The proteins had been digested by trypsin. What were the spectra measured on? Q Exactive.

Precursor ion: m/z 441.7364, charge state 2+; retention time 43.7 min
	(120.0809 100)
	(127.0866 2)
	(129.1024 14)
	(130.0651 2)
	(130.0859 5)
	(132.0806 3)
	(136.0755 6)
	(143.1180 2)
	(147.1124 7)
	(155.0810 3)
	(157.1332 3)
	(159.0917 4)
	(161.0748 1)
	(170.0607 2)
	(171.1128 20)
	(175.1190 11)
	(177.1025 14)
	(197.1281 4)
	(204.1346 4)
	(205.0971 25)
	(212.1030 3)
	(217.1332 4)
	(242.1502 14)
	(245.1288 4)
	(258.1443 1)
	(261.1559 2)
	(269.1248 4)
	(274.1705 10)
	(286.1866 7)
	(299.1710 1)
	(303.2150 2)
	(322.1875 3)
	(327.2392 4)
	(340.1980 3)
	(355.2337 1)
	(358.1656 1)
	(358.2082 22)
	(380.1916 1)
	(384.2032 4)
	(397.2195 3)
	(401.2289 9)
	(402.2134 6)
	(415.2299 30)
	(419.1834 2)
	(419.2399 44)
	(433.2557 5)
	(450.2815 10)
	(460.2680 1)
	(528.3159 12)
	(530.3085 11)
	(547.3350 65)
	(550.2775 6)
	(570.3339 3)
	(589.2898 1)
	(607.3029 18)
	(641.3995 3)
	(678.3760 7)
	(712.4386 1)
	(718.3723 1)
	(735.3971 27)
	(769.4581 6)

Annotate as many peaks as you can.
  120.0809 imm F
  129.1024 y1-H2O
  130.0859 y1-NH3
  147.1124 y1
  177.1025 a2
  205.0971 b2
  217.1332 internal PF-CO
  245.1288 internal PF
  274.1705 y4^2
  286.1866 y2-NH3
  303.2150 y2
  401.2289 internal PFR
  433.2557 y3-NH3
  450.2815 y3
  530.3085 y4-NH3
  547.3350 y4
  678.3760 y5
  718.3723 y6-NH3
  735.3971 y6

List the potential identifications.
{"FGMPFRK": 0.99}
Apparently also in the isolation window: IGALIGPGGK, 2+, precursor 441.77. Ions: b2 171.1128, y2 204.1346, b3 242.1502, y3 261.1559, b4 355.2337, y4 358.2082, y5 415.2299, y6 528.3159, y7 641.3995, y8 712.4386, y9 769.4581